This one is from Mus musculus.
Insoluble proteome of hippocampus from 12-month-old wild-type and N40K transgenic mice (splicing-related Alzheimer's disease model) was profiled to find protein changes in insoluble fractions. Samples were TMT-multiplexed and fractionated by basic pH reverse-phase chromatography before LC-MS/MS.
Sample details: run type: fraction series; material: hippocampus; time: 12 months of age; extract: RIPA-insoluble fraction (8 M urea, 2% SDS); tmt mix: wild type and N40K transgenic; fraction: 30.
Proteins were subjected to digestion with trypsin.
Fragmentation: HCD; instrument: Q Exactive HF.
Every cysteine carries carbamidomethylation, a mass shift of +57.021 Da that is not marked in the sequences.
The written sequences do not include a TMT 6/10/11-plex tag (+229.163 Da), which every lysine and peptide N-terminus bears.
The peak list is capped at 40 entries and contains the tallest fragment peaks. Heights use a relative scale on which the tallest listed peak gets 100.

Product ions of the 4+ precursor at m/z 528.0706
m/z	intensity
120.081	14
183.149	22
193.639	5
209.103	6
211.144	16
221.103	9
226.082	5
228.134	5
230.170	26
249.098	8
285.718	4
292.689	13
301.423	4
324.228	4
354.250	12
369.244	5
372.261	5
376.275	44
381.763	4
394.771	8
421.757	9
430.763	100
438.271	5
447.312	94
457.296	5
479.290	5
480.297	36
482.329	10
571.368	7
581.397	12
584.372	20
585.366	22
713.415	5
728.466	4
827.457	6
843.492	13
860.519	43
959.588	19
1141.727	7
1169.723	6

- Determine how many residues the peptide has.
  14 residues.

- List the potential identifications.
  RLVFDVPLLNEHAK
Estimated probability: 0.99
Alternatives: nothing close

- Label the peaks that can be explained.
  120.081: Imm-F, 183.149: int(PL-CO), 193.639: b1++, 209.103: int(HA), 211.144: int(PL), 228.134: int(LN), 230.170: whole tag, 292.689: y3++, 324.228: int(PLL), 376.275: y1, 421.757: b5-H2O++, 430.763: b5++, 438.271: int(PLLN), 447.312: y2, 480.297: b6++, 482.329: b2-NH3, 581.397: b3-NH3, 584.372: y3, 585.366: b8++, 713.415: y4, 728.466: b4-NH3, 827.457: y5, 843.492: b5-NH3, 860.519: b5, 959.588: b6, 1141.727: a8, 1169.723: b8

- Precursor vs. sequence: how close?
  The error is +1.0 ppm, given a calculated m/z of 528.0701.

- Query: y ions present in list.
  y1, y2, y3, y4 and y5.

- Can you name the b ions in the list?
  b1, b5, b6 and b8.